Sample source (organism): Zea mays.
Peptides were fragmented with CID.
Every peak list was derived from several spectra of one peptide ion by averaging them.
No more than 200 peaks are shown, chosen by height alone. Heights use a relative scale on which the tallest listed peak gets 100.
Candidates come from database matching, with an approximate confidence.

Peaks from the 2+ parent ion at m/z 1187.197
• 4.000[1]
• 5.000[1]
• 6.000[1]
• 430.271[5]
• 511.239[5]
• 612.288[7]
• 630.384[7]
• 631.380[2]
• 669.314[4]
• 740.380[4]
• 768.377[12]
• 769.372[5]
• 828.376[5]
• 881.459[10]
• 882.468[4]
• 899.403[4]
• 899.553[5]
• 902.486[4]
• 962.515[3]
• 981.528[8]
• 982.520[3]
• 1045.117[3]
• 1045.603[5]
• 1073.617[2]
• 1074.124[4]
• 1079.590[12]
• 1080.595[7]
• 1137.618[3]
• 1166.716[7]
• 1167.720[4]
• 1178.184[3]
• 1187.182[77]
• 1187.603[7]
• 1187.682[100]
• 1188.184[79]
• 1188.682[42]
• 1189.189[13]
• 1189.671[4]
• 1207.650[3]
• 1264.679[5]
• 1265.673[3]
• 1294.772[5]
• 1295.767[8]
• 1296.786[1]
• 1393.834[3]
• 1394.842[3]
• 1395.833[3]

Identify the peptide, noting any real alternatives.
AGVGPETGVLVVGAGPIGLVSLLAAR
Probability: 99%

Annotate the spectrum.
430.271 y4, 511.239 b6, 612.288 b7, 630.384 y6, 631.380 y6 13C, 669.314 b8, 740.380 a9, 768.377 b9, 769.372 b9 13C, 881.459 b10, 882.468 b10 13C, 899.553 y9, 962.515 b11-18, 1045.117 y22^2, 1045.603 y22^2 13C, 1073.617 y23^2, 1074.124 y23^2 13C, 1079.590 b12, 1080.595 b12 13C, 1166.716 y12, 1167.720 y12 13C, 1178.184 precursor-18^2, 1187.182 precursor^2, 1187.682 precursor^2 13C, 1188.184 precursor^2 13C2, 1188.682 precursor^2 13C3, 1207.650 b14, 1264.679 b15, 1265.673 b15 13C, 1294.772 y14, 1295.767 y14 13C, 1296.786 y14 13C2, 1393.834 y15, 1394.842 y15 13C, 1395.833 y15 13C2

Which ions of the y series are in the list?
y4, y6, y9, y12, y14, y15, y22 and y23.